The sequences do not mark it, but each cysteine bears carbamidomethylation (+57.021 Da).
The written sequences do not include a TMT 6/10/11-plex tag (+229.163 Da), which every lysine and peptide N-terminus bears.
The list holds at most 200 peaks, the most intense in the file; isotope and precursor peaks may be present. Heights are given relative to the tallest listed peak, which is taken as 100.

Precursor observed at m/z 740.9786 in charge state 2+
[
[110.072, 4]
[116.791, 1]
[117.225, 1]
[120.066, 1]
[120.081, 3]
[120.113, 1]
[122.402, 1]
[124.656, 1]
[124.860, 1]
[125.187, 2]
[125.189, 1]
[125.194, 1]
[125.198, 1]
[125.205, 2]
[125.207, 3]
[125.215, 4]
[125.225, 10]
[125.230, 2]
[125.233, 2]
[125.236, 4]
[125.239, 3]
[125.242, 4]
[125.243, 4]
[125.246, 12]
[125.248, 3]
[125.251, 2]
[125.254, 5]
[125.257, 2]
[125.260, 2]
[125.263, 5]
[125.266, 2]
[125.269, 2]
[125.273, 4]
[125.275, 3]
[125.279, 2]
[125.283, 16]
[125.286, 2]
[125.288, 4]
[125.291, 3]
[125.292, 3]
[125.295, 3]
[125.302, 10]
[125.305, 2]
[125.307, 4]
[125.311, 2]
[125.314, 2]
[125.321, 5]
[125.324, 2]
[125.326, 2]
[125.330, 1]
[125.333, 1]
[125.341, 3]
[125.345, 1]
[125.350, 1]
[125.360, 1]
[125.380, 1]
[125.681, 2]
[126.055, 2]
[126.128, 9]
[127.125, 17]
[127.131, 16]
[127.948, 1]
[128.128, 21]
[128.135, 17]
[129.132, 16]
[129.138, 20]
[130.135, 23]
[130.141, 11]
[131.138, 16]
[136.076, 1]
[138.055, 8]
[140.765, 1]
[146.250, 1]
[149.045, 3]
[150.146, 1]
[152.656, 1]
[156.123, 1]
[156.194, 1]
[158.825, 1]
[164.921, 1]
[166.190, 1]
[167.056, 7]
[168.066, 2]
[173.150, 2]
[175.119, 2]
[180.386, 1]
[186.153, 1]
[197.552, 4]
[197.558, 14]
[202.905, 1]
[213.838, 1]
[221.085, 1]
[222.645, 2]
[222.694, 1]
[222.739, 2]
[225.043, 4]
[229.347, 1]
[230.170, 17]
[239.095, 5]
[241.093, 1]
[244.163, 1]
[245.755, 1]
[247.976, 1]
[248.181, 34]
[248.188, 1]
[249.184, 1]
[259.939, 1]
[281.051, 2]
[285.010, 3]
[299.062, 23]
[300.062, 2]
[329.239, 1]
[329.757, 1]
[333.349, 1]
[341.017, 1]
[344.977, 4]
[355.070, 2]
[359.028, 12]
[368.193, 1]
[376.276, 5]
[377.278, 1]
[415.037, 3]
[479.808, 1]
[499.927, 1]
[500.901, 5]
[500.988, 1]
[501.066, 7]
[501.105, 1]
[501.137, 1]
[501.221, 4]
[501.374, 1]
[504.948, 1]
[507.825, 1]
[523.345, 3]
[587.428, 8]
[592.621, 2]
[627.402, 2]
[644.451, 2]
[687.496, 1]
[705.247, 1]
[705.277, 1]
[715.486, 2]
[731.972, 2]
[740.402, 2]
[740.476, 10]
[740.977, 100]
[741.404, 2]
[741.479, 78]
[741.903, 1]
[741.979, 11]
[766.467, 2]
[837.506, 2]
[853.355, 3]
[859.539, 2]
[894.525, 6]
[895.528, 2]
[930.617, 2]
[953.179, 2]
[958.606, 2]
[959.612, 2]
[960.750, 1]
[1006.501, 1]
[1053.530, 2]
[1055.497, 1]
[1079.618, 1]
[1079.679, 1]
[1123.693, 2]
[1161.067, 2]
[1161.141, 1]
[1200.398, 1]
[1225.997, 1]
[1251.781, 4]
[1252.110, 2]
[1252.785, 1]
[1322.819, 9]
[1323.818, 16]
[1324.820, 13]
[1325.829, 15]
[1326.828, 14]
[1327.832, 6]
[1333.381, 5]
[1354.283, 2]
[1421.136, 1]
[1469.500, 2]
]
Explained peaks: 376.276 -> y1 +K; 523.345 -> y2 +F; 766.467 -> y5 +GSV; 837.506 -> y6 +A; 894.525 -> y7 +G; 587.428 -> b1 +K; 644.451 -> b2 +G; 715.486 -> b3 +A; 859.539 -> b5 +GS; 958.606 -> b6 +V; 479.808 -> b6++; 687.496 -> a3; 930.617 -> a6; 731.972 -> precursor-H2O++; 740.977 -> precursor++; 120.081 -> F immonium; 230.170 -> tag ion; 126.128 -> reporter ion; 127.125 -> reporter ion; 127.131 -> reporter ion; 128.128 -> reporter ion; 128.135 -> reporter ion; 129.132 -> reporter ion; 129.138 -> reporter ion; 130.135 -> reporter ion; 130.141 -> reporter ion; 131.138 -> reporter ion; 377.278 -> y1 M+1; 741.479 -> precursor++ M+1; 741.979 -> precursor++ M+2; 895.528 -> y7 M+1; 959.612 -> b6 M+1
Best hit: KGAGSVFK
Conf.: fairly high, 90%
Formula: C60[13C]12H120N13[15N]3O16; Monoisotopic mass: 1479.9382 Da; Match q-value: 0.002; Neutral mass: 1479.943 Da; Residues the ladder does not order: G4-S5

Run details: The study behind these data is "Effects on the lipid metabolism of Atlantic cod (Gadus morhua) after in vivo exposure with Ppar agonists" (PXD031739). The sample derives from Gadus morhua. Experimental condition: material: liver. Enzyme: trypsin. Precursors were fragmented using HCD; instrument: Q Exactive.